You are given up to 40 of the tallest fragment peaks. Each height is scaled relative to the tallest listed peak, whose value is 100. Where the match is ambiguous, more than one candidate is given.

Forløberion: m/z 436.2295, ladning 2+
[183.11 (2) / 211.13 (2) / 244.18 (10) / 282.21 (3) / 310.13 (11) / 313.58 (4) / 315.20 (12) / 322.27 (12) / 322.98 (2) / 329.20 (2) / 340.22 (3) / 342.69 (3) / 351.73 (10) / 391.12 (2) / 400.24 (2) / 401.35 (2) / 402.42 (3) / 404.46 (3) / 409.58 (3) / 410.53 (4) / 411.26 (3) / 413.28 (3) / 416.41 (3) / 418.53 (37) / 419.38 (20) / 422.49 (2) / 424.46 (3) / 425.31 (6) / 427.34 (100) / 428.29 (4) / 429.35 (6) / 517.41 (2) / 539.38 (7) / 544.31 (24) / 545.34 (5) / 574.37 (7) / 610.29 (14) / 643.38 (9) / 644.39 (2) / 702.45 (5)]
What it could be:
#1 EVVDNAPK 99%
Formula: C37H62N10O14
Precursor mass error: -0.3 ppm
Backbone bonds with an ion: 5 of 7
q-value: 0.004
Protein: Large ribosomal subunit protein bL12 (rplL, Q18CE7)
Protein positions: 86-93
Observed mass: 870.444 Da
Fragment matches:
211.13 b2-H2O
244.18 y2
310.13 b3-H2O
315.20 y3
322.27 y6++
411.26 y4-H2O
425.31 b4-H2O
427.34 prec-H2O++
429.35 y4
544.31 y5
545.34 y5 13C
610.29 b6-H2O
643.38 y6
644.39 y6 13C

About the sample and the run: This one is from Clostridioides difficile 050-P50-2011. Conditions of this sample: material: cells (cytoplasmic proteome); genotype: wild type; treatment: low iron; dose: 0.2 µM iron; time: exponential growth phase; medium: Clostridium difficile minimal medium (CDMM). The proteins had been digested by trypsin. Acquisition details: instrument LTQ Orbitrap Elite, fragmentation CID. MS2 resolution: low (0.5 m/z tolerance).